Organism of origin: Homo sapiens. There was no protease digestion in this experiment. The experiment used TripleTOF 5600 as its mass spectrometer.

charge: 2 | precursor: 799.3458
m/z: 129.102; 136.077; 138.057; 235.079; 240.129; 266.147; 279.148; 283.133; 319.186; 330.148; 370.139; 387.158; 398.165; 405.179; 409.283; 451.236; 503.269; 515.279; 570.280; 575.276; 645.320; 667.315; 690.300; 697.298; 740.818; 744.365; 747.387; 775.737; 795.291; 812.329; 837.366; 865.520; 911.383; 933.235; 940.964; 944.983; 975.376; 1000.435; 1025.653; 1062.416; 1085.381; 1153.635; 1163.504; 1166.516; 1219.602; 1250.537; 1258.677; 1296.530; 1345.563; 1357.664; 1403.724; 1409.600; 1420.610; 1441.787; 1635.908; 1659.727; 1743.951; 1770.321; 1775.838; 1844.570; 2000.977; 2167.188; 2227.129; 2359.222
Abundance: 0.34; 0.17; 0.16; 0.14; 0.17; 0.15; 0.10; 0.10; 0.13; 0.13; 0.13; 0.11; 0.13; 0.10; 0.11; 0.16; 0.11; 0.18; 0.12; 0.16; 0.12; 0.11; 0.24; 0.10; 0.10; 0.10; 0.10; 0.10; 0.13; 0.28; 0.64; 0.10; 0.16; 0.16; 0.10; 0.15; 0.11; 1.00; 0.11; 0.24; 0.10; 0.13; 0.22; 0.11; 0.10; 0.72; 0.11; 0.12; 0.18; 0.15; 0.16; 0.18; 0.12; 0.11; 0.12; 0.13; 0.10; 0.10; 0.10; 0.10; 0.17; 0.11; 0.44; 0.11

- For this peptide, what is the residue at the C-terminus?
  It is alanine (A).

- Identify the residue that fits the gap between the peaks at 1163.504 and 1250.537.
  With a residue mass of 87.032, serine (S) matches the gap of 87.033.

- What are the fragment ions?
  136.077: imm Y
330.148: b3-H2O
387.158: internal DRD
575.276: y5
690.300: y6
837.366: y7
1000.435: y8
1163.504: y9
1250.537: y10
1345.563: b11-CH4SO

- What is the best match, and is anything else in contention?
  {"LSM[Oxidation]SYYFDRDDVA": "99%"}

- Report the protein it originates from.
  Ferritin heavy chain (FTH1, P02794), residues 36 to 48.

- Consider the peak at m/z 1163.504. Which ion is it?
  The ion y9 accounts for m/z 1163.504: the last 9 residues (YYFDRDDVA), charge 1+.

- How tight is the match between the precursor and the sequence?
  Taking 799.3456 as the calculated m/z, the error equals +0.3 ppm.